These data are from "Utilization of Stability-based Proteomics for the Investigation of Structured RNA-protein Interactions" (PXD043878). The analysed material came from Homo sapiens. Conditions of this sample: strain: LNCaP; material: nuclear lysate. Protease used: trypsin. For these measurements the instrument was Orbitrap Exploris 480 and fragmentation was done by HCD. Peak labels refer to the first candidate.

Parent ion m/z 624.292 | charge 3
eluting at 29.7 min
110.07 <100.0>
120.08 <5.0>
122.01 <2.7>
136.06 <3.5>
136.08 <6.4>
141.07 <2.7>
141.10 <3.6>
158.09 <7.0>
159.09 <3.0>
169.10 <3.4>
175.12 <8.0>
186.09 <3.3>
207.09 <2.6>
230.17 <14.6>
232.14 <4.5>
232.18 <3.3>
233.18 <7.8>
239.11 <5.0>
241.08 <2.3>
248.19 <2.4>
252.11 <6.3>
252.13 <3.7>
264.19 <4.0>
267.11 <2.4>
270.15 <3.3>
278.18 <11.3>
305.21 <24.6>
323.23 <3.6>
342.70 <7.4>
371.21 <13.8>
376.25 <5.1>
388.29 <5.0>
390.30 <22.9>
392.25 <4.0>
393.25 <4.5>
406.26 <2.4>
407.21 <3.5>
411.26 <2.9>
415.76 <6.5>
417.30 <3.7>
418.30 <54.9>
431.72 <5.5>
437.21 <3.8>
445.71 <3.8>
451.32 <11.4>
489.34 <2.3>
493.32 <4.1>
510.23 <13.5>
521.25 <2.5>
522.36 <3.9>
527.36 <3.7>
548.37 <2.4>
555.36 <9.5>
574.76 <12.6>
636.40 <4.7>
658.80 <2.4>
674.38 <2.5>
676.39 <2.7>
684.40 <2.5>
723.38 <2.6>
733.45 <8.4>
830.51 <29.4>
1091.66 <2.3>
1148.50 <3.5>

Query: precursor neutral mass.
From (m/z − 1.00728) × 3 we get 1869.854 Da.

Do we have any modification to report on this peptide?
Yes, it carries a TMTpro tag on the N-terminus and methylthio (MMTS) blocking on C5.

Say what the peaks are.
| m/z | ion |
|---|---|
| 723.38 | y7 |
| 418.30 | b1 +(+304.21)-I |
| 555.36 | b2 +H |
| 278.18 | b2 2+ |
| 684.40 | b3 +E |
| 342.70 | b3 2+ |
| 371.21 | b4 2+ +G |
| 445.71 | b5 2+ +C(+45.99) |
| 510.23 | b6 2+ +E |
| 1148.50 | b7 +E |
| 574.76 | b7 2+ |
| 658.80 | b9 2+ +PA |
| 437.21 | y4-NH3 |
| 390.30 | a1 |
| 527.36 | a2 |
| 141.10 | int. PA-CO |
| 158.09 | int. NA-CO |
| 169.10 | int. PA |
| 186.09 | int. NA |
| 239.11 | int. TH |
| 252.11 | int. HN |
| 252.13 | int. PAT-H2O |
| 267.11 | int. HE |
| 270.15 | int. PAT |
| 521.25 | int. PATHN |
| 110.07 | immonium H |
| 305.21 | intact tag |

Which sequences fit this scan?
(+304.21)-IHEGC(+45.99)EEPATHNAL (secure)

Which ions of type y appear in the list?
y7.

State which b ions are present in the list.
b1, b2, b3, b4, b5, b6, b7 and b9.